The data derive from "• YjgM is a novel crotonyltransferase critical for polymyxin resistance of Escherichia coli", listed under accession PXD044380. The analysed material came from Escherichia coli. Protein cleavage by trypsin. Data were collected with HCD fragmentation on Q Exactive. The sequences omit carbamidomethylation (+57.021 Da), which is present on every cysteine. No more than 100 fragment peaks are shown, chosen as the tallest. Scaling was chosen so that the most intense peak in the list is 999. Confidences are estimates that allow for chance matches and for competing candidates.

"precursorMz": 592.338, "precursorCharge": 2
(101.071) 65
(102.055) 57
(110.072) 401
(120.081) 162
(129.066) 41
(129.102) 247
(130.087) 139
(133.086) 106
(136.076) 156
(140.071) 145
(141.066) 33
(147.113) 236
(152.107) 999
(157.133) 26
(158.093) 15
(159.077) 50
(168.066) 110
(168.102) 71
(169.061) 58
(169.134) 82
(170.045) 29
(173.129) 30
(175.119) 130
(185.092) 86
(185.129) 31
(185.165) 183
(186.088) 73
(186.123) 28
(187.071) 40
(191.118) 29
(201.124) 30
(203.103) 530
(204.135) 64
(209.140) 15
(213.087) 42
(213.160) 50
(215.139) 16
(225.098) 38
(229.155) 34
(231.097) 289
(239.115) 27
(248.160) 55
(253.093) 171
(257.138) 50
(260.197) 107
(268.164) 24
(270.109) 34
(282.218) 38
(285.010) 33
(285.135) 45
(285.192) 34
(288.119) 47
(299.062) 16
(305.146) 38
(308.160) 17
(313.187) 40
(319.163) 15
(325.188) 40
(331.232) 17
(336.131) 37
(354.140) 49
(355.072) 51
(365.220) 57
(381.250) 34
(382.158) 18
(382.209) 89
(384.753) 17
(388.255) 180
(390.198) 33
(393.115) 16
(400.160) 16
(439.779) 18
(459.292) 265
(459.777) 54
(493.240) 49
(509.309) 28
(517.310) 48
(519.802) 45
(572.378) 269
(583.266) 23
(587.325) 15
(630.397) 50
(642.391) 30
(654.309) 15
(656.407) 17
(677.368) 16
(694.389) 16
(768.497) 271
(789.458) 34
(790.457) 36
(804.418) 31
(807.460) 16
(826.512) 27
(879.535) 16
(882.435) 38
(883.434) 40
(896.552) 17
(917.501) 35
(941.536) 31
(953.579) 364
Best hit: TEGQK[Crotonyl]LAGALK (prob. 99%)
PTMs: crotonylation on K5
Chemical formula: C52H90N14O17
Monoisotopic mass: 1182.6608 Da
Backbone bonds with an ion: 9 of 10
Source protein: Alkyl hydroperoxide reductase subunit F (ahpF, P35340)
Residues: 264-274
Taxon: Escherichia coli
Order not fixed by the main ion series: T1-E2
Identified fragments: y1 at 147.113, y2 at 260.197, y3 at 331.232, y4 at 388.255, y5 at 459.292, y6 at 572.378, y7 at 768.497, y7++ at 384.753, y8 at 896.552, y9 at 953.579, b2 at 231.097, b3 at 288.119, y1-H2O at 129.102, y1-NH3 at 130.087, y8-NH3 at 879.535, b2-H2O at 213.087, b3-H2O at 270.109, b7-NH3++ at 390.198, a2 at 203.103, int(LAGA) at 313.187, int(K[Crotonyl]LA) at 381.250, int(GQK[Crotonyl]) at 382.209, int(QK[Crotonyl]LA) at 509.309, immonium Q at 101.071, immonium E at 102.055